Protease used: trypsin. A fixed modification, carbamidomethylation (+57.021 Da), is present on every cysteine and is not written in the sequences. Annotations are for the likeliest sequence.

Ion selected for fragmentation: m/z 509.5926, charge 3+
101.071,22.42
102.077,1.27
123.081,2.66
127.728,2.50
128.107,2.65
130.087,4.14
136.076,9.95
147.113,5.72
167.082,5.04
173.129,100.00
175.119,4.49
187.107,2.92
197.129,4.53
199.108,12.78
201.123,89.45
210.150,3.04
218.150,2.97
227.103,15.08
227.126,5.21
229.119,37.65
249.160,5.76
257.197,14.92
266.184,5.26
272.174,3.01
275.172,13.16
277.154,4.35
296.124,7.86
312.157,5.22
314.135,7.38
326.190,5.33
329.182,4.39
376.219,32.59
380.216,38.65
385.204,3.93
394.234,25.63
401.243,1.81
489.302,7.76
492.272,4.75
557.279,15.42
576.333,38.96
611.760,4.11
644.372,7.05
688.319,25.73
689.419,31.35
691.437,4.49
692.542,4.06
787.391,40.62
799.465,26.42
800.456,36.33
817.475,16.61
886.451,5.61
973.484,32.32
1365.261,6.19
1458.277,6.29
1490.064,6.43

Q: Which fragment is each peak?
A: 175.119 (y1) | 201.123 (a2) | 229.119 (b2) | 296.124 (int. PES-H2O) | 314.135 (int. PES) | 557.279 (y5) | 688.319 (y6) | 787.391 (y7) | 886.451 (y8) | 973.484 (y9)

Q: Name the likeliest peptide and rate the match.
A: DLVPESVVMTHSGR
Conf.: 99%
Competing matches: nothing close

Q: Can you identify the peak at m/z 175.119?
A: The annotation at m/z 175.119 is y1, which stands for the last residue (R), charge 1+.